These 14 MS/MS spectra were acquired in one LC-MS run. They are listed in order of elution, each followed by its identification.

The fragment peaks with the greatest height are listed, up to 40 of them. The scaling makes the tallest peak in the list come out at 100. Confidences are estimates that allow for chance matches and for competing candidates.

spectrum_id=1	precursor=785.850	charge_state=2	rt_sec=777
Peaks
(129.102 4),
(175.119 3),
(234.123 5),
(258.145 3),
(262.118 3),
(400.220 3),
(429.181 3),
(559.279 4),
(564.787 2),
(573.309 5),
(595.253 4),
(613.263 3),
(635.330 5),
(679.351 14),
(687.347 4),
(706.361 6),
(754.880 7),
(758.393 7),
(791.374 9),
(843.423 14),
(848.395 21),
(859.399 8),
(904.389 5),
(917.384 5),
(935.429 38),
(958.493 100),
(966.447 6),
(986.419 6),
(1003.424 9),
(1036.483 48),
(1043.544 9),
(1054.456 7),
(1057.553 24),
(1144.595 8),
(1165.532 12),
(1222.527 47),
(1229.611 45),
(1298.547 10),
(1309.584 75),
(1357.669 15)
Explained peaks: y1+ 175.119; a2+ 234.123; b2+ 262.118; y6+ 573.309; y8+ 791.374; y9+ 848.395; y10+ 935.429; y11+ 1036.483; y12+ 1165.532; y13+ 1222.527; y14+ 1309.584
Top candidate: NFSGETSGSMNAGGVR, 0.99
Residues whose order the peaks leave open: N1-F2, S9-M10, N11-V15

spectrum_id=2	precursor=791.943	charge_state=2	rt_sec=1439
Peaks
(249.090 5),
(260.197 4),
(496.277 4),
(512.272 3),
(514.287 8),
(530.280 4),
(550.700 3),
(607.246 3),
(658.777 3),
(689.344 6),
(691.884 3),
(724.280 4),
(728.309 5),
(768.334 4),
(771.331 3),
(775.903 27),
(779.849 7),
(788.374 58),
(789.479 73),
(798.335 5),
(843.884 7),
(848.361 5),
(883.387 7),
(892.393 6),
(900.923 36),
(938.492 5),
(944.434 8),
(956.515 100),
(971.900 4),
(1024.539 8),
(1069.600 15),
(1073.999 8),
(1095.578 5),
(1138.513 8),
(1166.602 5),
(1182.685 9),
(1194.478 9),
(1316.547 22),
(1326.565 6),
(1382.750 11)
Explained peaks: y2+ 260.197; b5-H2O+ 496.277; b5+ 514.287; y12++ 691.884; y8+ 956.515; y9+ 1069.600; y10+ 1182.685; y12+ 1382.750
Top candidate: TVAELIPAEQDRLK, 0.90
Residues whose order the peaks leave open: T1-V2, A3-E4, P7-R12, L13-K14

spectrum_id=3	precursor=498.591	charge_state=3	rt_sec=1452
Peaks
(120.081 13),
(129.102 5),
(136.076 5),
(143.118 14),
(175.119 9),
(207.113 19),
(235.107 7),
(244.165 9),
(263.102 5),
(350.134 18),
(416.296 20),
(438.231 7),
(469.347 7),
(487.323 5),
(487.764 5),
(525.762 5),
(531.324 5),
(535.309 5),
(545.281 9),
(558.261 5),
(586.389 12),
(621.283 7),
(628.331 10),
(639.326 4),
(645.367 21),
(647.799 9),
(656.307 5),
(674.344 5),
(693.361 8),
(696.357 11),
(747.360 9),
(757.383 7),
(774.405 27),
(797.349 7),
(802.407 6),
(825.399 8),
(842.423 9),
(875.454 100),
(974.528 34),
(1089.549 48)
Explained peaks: imm F 120.081; y1-H2O+ 129.102; a2+ 143.118; int(SF-CO) 207.113; int(SF) 235.107; int(FD) 263.102; int(SFD) 350.134; y3+ 416.296; y7++ 438.231; y8++ 487.764; y4+ 531.324; y9++ 545.281; y5-NH3+ 628.331; y5+ 645.367; y6-NH3+ 757.383; y6+ 774.405; y7+ 875.454; y8+ 974.528; y9+ 1089.549
Top candidate: GLSFDVTENDIRK, 0.99
Residues whose order the peaks leave open: G1-F4, I11-K13

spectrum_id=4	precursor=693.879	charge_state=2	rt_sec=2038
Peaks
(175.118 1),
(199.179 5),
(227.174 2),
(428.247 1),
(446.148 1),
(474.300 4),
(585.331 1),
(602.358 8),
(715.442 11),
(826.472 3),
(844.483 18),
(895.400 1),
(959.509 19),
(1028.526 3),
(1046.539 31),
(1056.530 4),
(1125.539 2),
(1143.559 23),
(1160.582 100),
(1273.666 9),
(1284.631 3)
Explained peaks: y1+ 175.118; a2+ 199.179; b2+ 227.174; b4+ 428.247; int(NSDE) 446.148; y4+ 474.300; y5-NH3+ 585.331; y5+ 602.358; y6+ 715.442; y7-H2O+ 826.472; y7+ 844.483; y8+ 959.509; y9-H2O+ 1028.526; y9+ 1046.539; y10-NH3+ 1143.559; y10+ 1160.582; y11+ 1273.666
Top candidate: IINSDEIQSVLR, 0.99
Residues whose order the peaks leave open: S9-L11

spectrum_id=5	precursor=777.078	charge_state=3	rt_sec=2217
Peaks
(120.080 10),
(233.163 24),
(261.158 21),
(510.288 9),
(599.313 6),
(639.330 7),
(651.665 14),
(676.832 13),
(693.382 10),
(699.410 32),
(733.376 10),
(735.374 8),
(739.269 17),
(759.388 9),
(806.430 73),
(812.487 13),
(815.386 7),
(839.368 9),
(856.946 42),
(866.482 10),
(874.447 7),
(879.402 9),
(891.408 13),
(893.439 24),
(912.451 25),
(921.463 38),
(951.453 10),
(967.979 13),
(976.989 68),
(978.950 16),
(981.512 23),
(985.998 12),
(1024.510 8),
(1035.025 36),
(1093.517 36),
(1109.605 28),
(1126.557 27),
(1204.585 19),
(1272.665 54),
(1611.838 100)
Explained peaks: imm F 120.080; a2+ 233.163; b2+ 261.158; y4+ 510.288; b5-H2O+ 599.313; y5+ 639.330; y11++ 693.382; y13++ 806.430; y14++ 856.946; y7+ 866.482; y15-H2O++ 912.451; y15++ 921.463; y16-NH3++ 976.989; y8+ 981.512; y17++ 1035.025; y9+ 1109.605; y10+ 1272.665; y13+ 1611.838
Top candidate: FLVQETPELYKDKVESYIK, 0.99
Residues whose order the peaks leave open: F1-L2, V3-Q4, P7-E8, K13-V14, S16-K19

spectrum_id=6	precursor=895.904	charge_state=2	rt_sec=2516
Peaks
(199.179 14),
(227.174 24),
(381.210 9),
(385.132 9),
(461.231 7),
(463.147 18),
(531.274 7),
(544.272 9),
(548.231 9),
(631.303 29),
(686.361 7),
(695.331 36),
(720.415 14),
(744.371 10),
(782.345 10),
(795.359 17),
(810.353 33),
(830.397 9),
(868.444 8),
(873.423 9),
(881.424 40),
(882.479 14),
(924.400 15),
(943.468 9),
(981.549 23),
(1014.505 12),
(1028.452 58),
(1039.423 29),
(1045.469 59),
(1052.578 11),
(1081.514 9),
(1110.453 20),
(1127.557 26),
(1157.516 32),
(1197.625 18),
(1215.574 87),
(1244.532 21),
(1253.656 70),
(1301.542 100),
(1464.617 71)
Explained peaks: y3+ 381.210; b4+ 463.147; y4+ 544.272; y5+ 631.303; y7+ 873.423; y9-NH3+ 1028.452; y9+ 1045.469; y11+ 1215.574
Top candidate: AM[+15.9949]EDIGLGDEISYFSK, 0.90
Residues whose order the peaks leave open: A1-D4, G6-L7, G8-D9, E10-I11, F14-K16

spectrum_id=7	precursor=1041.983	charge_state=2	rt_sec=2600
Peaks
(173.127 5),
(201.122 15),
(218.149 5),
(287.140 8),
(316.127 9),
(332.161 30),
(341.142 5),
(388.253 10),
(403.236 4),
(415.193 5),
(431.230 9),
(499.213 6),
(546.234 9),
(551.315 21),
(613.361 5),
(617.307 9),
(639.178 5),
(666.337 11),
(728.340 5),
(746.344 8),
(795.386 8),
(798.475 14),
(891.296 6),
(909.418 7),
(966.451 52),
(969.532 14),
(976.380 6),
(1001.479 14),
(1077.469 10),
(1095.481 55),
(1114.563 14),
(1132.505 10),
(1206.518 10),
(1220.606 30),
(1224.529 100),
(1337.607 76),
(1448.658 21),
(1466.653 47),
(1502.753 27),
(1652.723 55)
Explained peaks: a2+ 173.127; b2+ 201.122; y2+ 218.149; int(WE) 316.127; b3+ 332.161; y4+ 388.253; a4+ 403.236; int(VWE) 415.193; b4+ 431.230; int(MVWE) 546.234; y5+ 551.315; b5+ 617.307; y6+ 666.337; b6-H2O+ 728.340; b6+ 746.344; y7+ 795.386; y8+ 909.418; y9+ 966.451; y10-H2O+ 1077.469; y10+ 1095.481; y11-H2O+ 1206.518; y11+ 1224.529; y12+ 1337.607; y13-H2O+ 1448.658; y13+ 1466.653; y14+ 1652.723
Top candidate: SIMVWEIEEGNEDYAVAK, 0.99
Residues whose order the peaks leave open: S1-I2, A15-V16, A17-K18

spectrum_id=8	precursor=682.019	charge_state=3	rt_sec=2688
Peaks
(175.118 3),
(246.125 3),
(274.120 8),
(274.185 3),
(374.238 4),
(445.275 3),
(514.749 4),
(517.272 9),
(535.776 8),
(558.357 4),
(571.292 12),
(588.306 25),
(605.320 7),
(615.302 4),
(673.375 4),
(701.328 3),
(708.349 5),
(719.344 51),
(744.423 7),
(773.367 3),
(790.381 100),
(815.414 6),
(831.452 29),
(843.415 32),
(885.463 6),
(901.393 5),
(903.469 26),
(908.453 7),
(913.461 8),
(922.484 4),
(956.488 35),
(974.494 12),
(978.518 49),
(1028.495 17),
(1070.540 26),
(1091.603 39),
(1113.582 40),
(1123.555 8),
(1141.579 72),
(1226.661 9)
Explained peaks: y1+ 175.118; int(AMA) 274.120; y2+ 274.185; y4+ 517.272; b9++ 535.776; b10++ 571.292; y5+ 588.306; y6+ 719.344; y7+ 790.381; b7+ 843.415; y8-H2O+ 885.463; y8+ 903.469; y9+ 974.494; b9+ 1070.540; a10+ 1113.582; b10+ 1141.579
Top candidate: LDSIREEINALAMANEVR, 0.99
Residues whose order the peaks leave open: L1-E7, I8-N9, N15-E16

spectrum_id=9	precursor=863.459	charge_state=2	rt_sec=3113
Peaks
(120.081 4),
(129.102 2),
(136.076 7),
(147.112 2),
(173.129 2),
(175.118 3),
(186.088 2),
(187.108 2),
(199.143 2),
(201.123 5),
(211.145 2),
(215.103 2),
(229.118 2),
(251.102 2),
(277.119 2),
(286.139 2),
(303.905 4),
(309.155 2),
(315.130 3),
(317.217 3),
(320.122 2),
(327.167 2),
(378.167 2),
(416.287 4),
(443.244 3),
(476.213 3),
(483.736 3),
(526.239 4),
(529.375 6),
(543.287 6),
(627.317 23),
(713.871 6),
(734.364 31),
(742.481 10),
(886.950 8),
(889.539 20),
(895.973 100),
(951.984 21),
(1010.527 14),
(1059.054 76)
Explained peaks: imm F 120.081; y1-H2O+ 129.102; imm Y 136.076; y1+ 147.112; a2+ 187.108; b2+ 215.103; y3+ 317.217; b3+ 378.167; y4+ 416.287; y5+ 529.375; y8+ 742.481; y9+ 889.539
Top candidate: VDYSSDGLFGGVLVAVK, 0.99
Residues whose order the peaks leave open: V1-D2, S4-L8, G10-V12, A15-V16

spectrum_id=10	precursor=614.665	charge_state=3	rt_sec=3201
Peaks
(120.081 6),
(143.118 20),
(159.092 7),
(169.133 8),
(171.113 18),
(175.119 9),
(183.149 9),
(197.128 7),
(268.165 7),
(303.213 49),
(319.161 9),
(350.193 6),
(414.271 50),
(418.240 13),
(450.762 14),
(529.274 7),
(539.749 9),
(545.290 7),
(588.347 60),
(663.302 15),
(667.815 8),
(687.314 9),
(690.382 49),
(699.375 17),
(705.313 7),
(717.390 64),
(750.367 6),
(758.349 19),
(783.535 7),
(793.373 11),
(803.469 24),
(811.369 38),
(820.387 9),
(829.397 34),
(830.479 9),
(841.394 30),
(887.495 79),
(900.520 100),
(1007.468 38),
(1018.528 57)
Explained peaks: imm F 120.081; imm W 159.092; int(PGL) 268.165; y4+ 414.271; y8++ 450.762; y6+ 690.382; b7+ 758.349; y7+ 803.469; b8-H2O+ 811.369; y8+ 900.520
Top candidate: IAAWNSDALPIFEPGLK, 0.90
Residues whose order the peaks leave open: I1-D7, A8-L9, F12-E13, P14-K17

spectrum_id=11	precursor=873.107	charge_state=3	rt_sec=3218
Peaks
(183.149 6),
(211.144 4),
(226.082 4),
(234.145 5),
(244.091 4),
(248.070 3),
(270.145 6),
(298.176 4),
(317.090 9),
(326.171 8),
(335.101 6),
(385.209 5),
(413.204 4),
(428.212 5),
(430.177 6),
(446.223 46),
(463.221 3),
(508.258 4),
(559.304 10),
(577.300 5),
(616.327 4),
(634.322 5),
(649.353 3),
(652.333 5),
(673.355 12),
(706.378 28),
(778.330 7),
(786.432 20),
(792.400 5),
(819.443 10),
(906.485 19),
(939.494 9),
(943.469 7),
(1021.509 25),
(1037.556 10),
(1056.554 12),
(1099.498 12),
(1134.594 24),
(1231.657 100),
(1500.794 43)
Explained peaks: int(LP-CO) 183.149; int(LP) 211.144; y2+ 234.145; b2+ 248.070; int(TPA) 270.145; int(SLP) 298.176; b3-H2O+ 317.090; int(PID) 326.171; b3+ 335.101; int(PLSS) 385.209; int(PIDS) 413.204; y4-H2O+ 428.212; b4-H2O+ 430.177; y4+ 446.223; int(DSLF) 463.221; y5+ 559.304; y11++ 616.327; int(PIDSLF) 673.355; y6+ 706.378; y8+ 906.485; y9+ 1021.509; b11-H2O+ 1099.498; y10+ 1134.594; y11+ 1231.657; y14+ 1500.794
Top candidate: SC[+57.0215]SLPLSSPSTPATPIDSLFLPDSK, 0.90
Residues whose order the peaks leave open: S1-C2, L4-T11, P12-T14, S18-L19, P22-D23, S24-K25

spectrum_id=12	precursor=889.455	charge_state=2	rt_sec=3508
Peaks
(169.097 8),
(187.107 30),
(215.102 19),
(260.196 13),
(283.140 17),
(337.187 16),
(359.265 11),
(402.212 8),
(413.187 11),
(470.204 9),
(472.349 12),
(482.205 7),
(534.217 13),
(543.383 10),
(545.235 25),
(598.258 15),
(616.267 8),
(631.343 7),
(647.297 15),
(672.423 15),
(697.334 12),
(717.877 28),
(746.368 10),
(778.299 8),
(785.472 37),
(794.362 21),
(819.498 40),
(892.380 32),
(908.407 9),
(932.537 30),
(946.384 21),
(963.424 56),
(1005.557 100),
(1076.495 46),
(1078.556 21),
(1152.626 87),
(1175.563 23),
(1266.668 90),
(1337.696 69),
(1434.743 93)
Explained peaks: int(PA) 169.097; a2+ 187.107; b2+ 215.102; y2+ 260.196; int(PAN) 283.140; y3+ 359.265; y4+ 472.349; y5+ 543.383; int(PANFD) 545.235; int(PANFDA) 616.267; y6+ 672.423; y13++ 717.877; y7+ 819.498; y9+ 1005.557; y10+ 1152.626; y11+ 1266.668; y12+ 1337.696; y13+ 1434.743
Top candidate: DVEPANFDAFEALVIK, 0.99
Residues whose order the peaks leave open: D1-V2, D8-A9, I15-K16

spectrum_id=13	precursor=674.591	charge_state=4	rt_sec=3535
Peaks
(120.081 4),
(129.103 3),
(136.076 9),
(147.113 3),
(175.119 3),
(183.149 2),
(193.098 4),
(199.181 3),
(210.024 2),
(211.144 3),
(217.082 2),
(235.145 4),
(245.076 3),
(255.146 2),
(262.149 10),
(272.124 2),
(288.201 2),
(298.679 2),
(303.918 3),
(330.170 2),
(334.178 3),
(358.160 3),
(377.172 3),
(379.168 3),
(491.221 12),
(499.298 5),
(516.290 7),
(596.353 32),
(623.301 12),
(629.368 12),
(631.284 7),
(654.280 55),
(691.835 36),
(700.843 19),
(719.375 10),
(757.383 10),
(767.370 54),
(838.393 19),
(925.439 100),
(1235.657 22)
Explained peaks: b2-H2O++ 120.081; imm Y 136.076; y1+ 175.119; int(SE) 217.082; int(DE) 245.076; y2+ 262.149; int(DEL) 358.160; y3+ 377.172; y4+ 491.221; y5+ 654.280; b12-H2O++ 691.835; b12++ 700.843; b13++ 757.383; y6+ 767.370; y7+ 838.393; y8+ 925.439
Top candidate: QKDDKISEIVDELASVSALYNDSR, 0.90
Residues whose order the peaks leave open: Q1-E12, A14-V16

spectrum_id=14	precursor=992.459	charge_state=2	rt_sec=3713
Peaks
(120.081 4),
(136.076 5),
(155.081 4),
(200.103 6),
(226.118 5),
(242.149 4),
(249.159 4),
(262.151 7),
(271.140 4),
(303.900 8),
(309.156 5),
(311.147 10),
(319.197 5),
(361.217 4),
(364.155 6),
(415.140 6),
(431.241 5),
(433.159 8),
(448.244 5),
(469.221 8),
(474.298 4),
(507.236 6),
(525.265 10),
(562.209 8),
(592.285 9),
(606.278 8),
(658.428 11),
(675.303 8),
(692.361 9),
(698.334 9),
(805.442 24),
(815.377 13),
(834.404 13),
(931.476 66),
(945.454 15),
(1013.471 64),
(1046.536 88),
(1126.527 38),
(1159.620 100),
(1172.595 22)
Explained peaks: imm Y 136.076; b2+ 155.081; b3+ 226.118; b4-H2O+ 309.156; y3+ 319.197; y4+ 448.244; y6+ 692.361; y7+ 805.442
Top candidate: GPATWEDMYQLMLETAK, 0.90
Residues whose order the peaks leave open: G1-P2, T4-Q10, M12-L13, T15-K17

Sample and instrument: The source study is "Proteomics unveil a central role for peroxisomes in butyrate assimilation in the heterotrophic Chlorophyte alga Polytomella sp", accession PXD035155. Sampled organism(s): Polytomella sp. SAG 198.80. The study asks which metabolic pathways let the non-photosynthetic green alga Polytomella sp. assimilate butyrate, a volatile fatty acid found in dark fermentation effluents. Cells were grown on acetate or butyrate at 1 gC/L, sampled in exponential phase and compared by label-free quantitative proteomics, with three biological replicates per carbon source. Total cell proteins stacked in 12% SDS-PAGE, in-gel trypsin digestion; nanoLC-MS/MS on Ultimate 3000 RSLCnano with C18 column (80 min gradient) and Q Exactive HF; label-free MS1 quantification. Sample conditions: strain: SAG 198.80; material: cells; medium: HAP medium with acetate (1 gC/L); time: exponential growth phase. Proteins were cut into peptides with trypsin. What were the spectra measured on? Q Exactive HF.